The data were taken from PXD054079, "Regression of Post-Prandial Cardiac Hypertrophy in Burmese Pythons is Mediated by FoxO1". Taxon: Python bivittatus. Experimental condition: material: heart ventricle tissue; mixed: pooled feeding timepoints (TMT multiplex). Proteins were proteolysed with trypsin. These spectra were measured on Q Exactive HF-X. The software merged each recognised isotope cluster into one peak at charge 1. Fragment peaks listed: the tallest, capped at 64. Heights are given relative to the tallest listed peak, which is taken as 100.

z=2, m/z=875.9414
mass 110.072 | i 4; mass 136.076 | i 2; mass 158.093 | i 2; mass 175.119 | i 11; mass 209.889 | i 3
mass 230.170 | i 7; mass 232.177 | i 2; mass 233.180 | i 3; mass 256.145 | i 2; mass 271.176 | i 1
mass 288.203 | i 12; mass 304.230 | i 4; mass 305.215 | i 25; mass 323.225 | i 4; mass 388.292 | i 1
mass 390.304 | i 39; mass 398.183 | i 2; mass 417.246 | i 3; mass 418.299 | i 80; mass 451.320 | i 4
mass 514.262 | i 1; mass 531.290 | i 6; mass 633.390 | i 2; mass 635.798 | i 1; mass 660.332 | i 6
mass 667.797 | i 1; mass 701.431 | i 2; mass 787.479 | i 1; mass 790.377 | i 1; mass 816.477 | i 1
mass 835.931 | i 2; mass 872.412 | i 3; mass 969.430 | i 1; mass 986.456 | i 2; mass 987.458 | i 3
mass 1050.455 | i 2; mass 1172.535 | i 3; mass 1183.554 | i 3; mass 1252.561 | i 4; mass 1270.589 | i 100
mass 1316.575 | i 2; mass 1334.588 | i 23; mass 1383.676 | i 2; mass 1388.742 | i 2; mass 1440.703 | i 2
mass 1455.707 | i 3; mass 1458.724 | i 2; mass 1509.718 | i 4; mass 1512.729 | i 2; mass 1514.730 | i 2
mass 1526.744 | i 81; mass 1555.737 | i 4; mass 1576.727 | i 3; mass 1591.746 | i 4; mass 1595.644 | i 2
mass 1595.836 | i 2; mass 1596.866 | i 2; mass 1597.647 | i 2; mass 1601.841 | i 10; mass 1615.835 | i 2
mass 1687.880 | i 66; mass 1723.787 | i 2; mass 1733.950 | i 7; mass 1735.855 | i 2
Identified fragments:
* 175.119 = y1 +R
* 288.203 = y2 +L
* 417.246 = y3 +E
* 531.290 = y4 +N
* 660.332 = y5 +E
* 1050.455 = y8 +NM[Oxidation]E
* 418.299 = b1 +[TMTpro]-I
* 701.431 = b3 +PW
* 158.093 = y1-NH3
* 271.176 = y2-NH3
* 514.262 = y4-NH3
* 872.412 = y7-CH4SO
* 986.456 = y8-CH4SO
* 1172.535 = y9-CH4SO
* 390.304 = a1
* 398.183 = internal PWN
* 305.215 = intact tag
Potential peptides:
1. [TMTpro]-IPWNM[Oxidation]EENELR (confidence 99%)
Modifications: a TMTpro tag on the N-terminus and oxidation on M5
Formula: C70[13C]7H120N18[15N]2O24S
Monoisotopic mass: 1749.8681 Da
Mass error: +0.1 ppm
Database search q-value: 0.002
Organism: Python bivittatus
Precursor neutral mass: 1749.868 Da